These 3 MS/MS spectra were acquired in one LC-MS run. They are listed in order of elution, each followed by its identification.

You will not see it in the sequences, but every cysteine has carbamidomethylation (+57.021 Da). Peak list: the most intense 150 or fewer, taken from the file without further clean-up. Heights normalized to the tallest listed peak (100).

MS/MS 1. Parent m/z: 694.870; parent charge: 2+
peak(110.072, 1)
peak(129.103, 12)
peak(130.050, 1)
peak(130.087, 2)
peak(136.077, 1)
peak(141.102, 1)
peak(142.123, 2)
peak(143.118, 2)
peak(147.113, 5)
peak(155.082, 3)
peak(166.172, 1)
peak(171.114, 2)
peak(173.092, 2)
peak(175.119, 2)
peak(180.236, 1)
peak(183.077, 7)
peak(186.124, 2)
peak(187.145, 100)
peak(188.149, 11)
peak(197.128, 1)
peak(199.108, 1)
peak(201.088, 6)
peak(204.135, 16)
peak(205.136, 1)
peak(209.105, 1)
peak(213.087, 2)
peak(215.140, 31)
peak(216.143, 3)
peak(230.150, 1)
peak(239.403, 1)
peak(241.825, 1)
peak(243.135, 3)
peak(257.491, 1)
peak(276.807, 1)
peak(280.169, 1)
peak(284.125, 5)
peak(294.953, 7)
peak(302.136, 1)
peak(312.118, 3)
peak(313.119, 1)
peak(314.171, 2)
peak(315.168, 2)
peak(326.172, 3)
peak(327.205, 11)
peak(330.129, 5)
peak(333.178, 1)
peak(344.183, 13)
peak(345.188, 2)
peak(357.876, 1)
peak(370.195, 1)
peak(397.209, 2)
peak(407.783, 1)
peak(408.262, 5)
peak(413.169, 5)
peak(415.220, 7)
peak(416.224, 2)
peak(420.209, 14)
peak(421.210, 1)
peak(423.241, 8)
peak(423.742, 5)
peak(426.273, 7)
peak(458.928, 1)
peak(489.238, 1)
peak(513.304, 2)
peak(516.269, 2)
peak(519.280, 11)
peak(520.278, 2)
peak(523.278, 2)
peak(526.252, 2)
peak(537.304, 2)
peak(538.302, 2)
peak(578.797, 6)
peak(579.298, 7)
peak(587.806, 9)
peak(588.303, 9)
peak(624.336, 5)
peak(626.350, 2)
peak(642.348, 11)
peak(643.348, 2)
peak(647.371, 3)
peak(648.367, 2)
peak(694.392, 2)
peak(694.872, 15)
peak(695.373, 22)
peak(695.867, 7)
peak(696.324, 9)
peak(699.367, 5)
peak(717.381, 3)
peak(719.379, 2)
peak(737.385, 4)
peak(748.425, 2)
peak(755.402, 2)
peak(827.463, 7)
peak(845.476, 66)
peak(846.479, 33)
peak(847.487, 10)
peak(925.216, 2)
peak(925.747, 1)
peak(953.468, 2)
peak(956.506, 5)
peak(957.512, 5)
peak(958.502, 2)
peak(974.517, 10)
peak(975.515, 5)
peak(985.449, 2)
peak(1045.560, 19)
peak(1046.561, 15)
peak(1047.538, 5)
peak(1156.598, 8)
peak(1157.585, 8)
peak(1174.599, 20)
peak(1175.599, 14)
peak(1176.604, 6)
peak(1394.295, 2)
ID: TIEAEPTKVSEGK
Confidence: 99%
Formula: C59H101N15O23; Theoretical neutral mass: 1387.7195 Da; Bonds covered: 11 of 12; Neutral mass: 1387.725 Da; Residues the ladder does not order: T1-I2
Peak assignments:
| m/z | ion |
|---|---|
| 187.145 | a2 |
| 845.476 | y8 |
| 846.479 | y8 13C |
| 215.140 | b2 |
| 695.373 | parent++ 13C |
| 1174.599 | y11 |
| 1045.560 | y10 |
| 204.135 | y2 |
| 1046.561 | y10 13C |
| 694.872 | parent++ |
| 1175.599 | y11 13C |
| 420.209 | y4 |
| 344.183 | b3 |
| 129.103 | y1-H2O |
| 519.280 | y5 |
| 327.205 | int(PTK) |
| 188.149 | a2 13C |
| 642.348 | int(PTKVSE) |
| 847.487 | y8 13C2 |
| 974.517 | y9 |
| 588.303 | y11++ 13C |
| 587.806 | y11++ |
| 1156.598 | y11-H2O |
| 423.241 | y8++ |
| 827.463 | y8-H2O |
| 579.298 | y11-H2O++ 13C |
| 426.273 | int(PTKV) |
| 183.077 | int(EA-H2O) |
| 415.220 | b4 |
| 201.088 | int(EA) |
| 578.797 | y11-H2O++ |
| 1176.604 | y11 13C2 |
| 423.742 | y8++ 13C |
| 975.515 | y9 13C |
| 330.129 | int(EAE) |
| 956.506 | y9-H2O |
| 147.113 | y1 |
| 957.512 | y9-H2O 13C |
| 243.135 | int(IE) |
| 216.143 | b2 13C |
| 312.118 | int(EAE-H2O) |
| 647.371 | y6 |
| 326.172 | b3-H2O |
| 748.425 | y7 |
| 513.304 | int(PTKVS) |
| 523.278 | y10++ |
| 526.252 | b5-H2O |
| 520.278 | y5 13C |
| 315.168 | y3-H2O |
| 345.188 | b3 13C |
| 173.092 | int(EA-CO) |
| 314.171 | int(IEA) |
| 186.124 | y2-H2O |
| 416.224 | b4 13C |
| 643.348 | int(PTKVSE) 13C |
| 130.087 | y1-NH3 |
| 397.209 | b4-H2O |
| 171.114 | int(PT-CO) |
| 421.210 | y4 13C |
| 199.108 | int(PT) |
| 197.128 | b2-H2O |
| 205.136 | y2 13C |
| 333.178 | y3 |
| 313.119 | int(EAE-H2O) 13C |
| 230.150 | int(TK) |

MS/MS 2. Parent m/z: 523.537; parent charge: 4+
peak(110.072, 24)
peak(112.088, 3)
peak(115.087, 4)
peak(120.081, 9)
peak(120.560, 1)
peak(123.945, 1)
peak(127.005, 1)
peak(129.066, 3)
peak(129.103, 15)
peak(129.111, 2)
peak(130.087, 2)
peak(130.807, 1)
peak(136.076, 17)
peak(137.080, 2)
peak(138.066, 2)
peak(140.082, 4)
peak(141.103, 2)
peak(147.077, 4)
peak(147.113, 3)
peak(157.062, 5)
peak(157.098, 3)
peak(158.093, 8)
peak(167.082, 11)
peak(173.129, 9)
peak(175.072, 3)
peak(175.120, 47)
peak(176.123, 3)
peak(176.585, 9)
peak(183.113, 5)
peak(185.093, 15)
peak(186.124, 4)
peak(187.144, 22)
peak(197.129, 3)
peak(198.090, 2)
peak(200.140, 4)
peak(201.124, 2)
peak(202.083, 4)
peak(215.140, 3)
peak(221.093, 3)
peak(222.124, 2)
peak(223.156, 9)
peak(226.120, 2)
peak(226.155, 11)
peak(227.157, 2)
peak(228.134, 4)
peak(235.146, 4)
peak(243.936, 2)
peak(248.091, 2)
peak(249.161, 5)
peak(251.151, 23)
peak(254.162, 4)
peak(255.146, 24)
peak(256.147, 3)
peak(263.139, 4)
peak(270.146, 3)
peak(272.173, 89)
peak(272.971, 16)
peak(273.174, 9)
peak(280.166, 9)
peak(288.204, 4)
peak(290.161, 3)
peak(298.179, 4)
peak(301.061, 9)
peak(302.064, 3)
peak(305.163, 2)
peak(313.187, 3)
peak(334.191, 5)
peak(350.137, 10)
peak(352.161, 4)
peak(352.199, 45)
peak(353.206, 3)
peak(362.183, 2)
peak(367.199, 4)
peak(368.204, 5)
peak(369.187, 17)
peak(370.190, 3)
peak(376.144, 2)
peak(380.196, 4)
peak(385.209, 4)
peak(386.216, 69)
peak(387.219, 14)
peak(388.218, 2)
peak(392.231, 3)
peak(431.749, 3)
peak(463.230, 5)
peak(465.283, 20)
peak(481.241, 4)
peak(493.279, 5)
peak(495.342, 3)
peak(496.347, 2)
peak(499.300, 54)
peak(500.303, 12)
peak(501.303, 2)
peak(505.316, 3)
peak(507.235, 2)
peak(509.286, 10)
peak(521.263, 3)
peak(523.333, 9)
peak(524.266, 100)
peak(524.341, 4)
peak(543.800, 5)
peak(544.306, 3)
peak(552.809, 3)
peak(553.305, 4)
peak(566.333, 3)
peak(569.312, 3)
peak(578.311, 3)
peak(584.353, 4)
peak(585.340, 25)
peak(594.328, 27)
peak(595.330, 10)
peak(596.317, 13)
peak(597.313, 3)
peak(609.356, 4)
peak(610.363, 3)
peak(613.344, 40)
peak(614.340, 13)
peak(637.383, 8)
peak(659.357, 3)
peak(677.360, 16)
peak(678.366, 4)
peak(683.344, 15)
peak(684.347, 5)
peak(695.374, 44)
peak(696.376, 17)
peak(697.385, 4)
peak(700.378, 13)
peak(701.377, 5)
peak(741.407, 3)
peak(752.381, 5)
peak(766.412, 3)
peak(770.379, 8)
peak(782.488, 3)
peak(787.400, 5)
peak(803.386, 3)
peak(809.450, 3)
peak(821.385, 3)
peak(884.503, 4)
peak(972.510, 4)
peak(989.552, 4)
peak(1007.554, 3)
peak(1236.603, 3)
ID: TLHLETPKPSISSSNLNPR
Confidence: 99%
Formula: C90H151N27O30; Theoretical neutral mass: 2090.1120 Da; Bonds covered: 14 of 18; Neutral mass: 2090.119 Da; Residues the ladder does not order: T1-L2, P7-S10
Peak assignments:
| m/z | ion |
|---|---|
| 272.173 | y2 |
| 386.216 | y3 |
| 499.300 | y4 |
| 175.120 | y1 |
| 352.199 | b3 |
| 695.374 | b6 |
| 613.344 | y5 |
| 594.328 | b5 |
| 255.146 | y2-NH3 |
| 110.072 | immonium H |
| 251.151 | int(LH) |
| 187.144 | a2 |
| 465.283 | b4 |
| 696.376 | b6 13C |
| 369.187 | y3-NH3 |
| 677.360 | b6-H2O |
| 185.093 | int(PS) |
| 683.344 | y6-NH3 |
| 387.219 | y3 13C |
| 700.378 | y6 |
| 596.317 | y5-NH3 |
| 500.303 | y4 13C |
| 167.082 | int(PS-H2O) |
| 226.155 | int(PK) |
| 595.330 | b5 13C |
| 280.166 | int(PSI-H2O) |
| 273.174 | y2 13C |
| 173.129 | int(SI-CO) |
| 223.156 | int(LH-CO) |
| 158.093 | y1-NH3 |
| 770.379 | y7-NH3 |
| 183.113 | int(SI-H2O) |
| 157.062 | int(SS-H2O) |
| 701.377 | y6 13C |
| 543.800 | b10-H2O++ |
| 334.191 | b3-H2O |
| 787.400 | y7 |
| 493.279 | int(LHLE) |
| 368.204 | y3-H2O |
| 684.347 | y6-NH3 13C |
| 202.083 | int(SN) |
| 200.140 | int(NL-CO) |
| 697.385 | b6 13C2 |
| 385.209 | int(PSIS) |
| 298.179 | int(PSI) |
| 481.241 | int(HLET) |
| 254.162 | y2-H2O |
| 147.077 | int(SS-CO) |
| 678.366 | b6-H2O 13C |
| 609.356 | b11++ |
| 228.134 | int(NL) |
| 380.196 | int(HLE) |
| 313.187 | int(KPS) |
| 610.363 | int(PKPSIS) |
| 215.140 | b2 |
| 157.098 | int(PS-CO) |
| 175.072 | int(SS) |
| 566.333 | a5 |
| 197.129 | b2-H2O |
| 569.312 | b16+++ |
| 552.809 | b10++ |
| 256.147 | y2-NH3 13C |
| 112.088 | immonium R-NH3 |
| 544.306 | b10-H2O++ 13C |
| 353.206 | b3 13C |
| 370.190 | y3-NH3 13C |
| 176.123 | y1 13C |
| 388.218 | y3 13C2 |
| 501.303 | y4 13C2 |
| 362.183 | int(HLE-H2O) |
| 227.157 | int(PK) 13C |
| 201.124 | int(SI) |

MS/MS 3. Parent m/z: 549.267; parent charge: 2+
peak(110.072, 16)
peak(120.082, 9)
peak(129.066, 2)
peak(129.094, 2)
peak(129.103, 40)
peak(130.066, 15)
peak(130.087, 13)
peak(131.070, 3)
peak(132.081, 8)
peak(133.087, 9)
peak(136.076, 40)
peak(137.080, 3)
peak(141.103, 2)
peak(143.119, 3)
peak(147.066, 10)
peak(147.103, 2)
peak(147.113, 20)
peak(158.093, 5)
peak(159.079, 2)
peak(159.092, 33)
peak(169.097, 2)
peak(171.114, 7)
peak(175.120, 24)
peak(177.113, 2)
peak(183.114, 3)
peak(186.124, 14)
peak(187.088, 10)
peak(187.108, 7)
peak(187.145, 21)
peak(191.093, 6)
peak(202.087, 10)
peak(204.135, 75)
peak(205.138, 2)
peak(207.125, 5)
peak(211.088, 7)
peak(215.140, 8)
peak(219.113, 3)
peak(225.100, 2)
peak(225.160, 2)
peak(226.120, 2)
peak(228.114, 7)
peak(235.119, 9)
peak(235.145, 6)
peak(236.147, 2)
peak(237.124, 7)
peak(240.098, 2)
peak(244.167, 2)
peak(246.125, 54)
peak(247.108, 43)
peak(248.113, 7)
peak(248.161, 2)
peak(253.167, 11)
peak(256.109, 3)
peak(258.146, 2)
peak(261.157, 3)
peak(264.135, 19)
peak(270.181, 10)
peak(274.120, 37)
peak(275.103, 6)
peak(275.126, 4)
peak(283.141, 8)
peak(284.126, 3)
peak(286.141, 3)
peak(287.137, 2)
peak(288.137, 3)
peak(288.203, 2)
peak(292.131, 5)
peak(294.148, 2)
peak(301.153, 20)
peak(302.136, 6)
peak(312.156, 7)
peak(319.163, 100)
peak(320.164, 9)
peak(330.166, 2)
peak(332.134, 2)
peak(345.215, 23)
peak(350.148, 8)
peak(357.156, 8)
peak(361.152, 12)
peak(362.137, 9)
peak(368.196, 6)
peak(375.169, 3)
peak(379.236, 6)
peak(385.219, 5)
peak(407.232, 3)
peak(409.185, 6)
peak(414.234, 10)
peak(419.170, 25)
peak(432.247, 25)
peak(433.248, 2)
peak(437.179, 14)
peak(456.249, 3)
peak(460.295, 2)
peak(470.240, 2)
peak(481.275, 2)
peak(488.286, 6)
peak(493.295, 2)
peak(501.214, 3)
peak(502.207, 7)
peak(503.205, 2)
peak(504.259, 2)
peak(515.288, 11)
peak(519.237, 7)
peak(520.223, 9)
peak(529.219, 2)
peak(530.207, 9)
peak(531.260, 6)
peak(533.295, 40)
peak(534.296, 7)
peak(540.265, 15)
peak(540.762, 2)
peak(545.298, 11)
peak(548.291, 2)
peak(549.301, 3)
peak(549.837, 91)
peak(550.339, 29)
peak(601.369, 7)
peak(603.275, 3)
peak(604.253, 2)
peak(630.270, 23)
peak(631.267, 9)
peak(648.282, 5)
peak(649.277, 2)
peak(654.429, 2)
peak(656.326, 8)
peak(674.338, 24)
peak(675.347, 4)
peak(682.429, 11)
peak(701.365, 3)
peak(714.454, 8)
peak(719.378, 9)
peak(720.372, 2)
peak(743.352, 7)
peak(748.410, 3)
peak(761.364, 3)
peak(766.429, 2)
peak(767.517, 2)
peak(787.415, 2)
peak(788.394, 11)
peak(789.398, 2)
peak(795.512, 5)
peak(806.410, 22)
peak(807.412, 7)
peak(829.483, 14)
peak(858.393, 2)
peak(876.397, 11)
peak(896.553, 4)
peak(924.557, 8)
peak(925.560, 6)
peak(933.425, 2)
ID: QYSWTIN[Deamidated]GK
Confidence: 99%
Formula: C50H72N12O16; Theoretical neutral mass: 1096.5189 Da; Bonds covered: 7 of 8; Neutral mass: 1096.519 Da; Residues the ladder does not order: Q1-Y2
Peak assignments:
| m/z | ion |
|---|---|
| 319.163 | y3 |
| 204.135 | y2 |
| 129.103 | y1-H2O |
| 533.295 | y5 |
| 136.076 | immonium Y |
| 274.120 | b2-H2O |
| 159.092 | immonium W |
| 432.247 | y4 |
| 806.410 | y7 |
| 187.145 | int(TI-CO) |
| 301.153 | y3-H2O |
| 147.113 | y1 |
| 264.135 | a2 |
| 540.265 | parent-H2O++ |
| 186.124 | y2-H2O |
| 130.087 | y1-NH3 |
| 361.152 | b3-H2O |
| 876.397 | b7-H2O |
| 788.394 | y7-H2O |
| 515.288 | y5-H2O |
| 414.234 | y4-H2O |
| 362.137 | b3-NH3 |
| 719.378 | y6 |
| 320.164 | y3 13C |
| 215.140 | int(TI) |
| 357.156 | int(SWT-H2O) |
| 187.108 | y2-NH3 |
| 534.296 | y5 13C |
| 807.412 | y7 13C |
| 312.156 | int(TIN[Deamidated]-H2O) |
| 302.136 | y3-NH3 |
| 275.103 | b2-NH3 |
| 292.131 | b2 |
| 648.282 | b5-H2O |
| 275.126 | b2-H2O 13C |
| 701.365 | y6-H2O |
| 375.169 | int(SWT) |
| 288.137 | int(WT) |
| 286.141 | int(IN[Deamidated]G) |
| 137.080 | immonium Y 13C |
| 761.364 | b6-H2O |
| 540.762 | parent-H2O++ 13C |
| 433.248 | y4 13C |
| 330.166 | int(TIN[Deamidated]) |
| 258.146 | y5-H2O++ |
| 205.138 | y2 13C |
| 789.398 | y7-H2O 13C |

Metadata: Sampled organism(s): Homo sapiens. Peptide fragmentation: HCD.